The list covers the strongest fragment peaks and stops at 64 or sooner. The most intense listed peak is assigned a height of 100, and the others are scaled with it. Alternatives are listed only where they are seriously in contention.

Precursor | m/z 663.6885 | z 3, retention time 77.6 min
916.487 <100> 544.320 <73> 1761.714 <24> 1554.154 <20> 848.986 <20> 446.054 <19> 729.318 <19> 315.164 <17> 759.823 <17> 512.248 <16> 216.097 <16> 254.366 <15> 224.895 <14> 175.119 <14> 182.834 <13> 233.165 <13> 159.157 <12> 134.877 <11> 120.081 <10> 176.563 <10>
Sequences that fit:
1. NTVIVMTSNLGSDIIQQR	very likely, 90%
Modified residues: none
Calculated monoisotopic mass: 1988.0361 Da
Mass error: +3.8 ppm
Matched intensity: 48%
Cleavages seen: 5 of 17
Source protein: Chaperone protein ClpB (clpB, A0A2K8U632)
Measured neutral mass: 1988.044 Da
Order taken from the database: N1-T2, I4-L10, G11-I14, I15-Q17
Ions assigned:
y1: 175.119
b2: 216.097
b3: 315.164
y4: 544.320
y8: 916.487

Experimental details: Sample source (organism): Candidatus Thiodictyon syntrophicum str. Cad16. Proteolytic enzyme: trypsin. Measured on Q Exactive (HCD).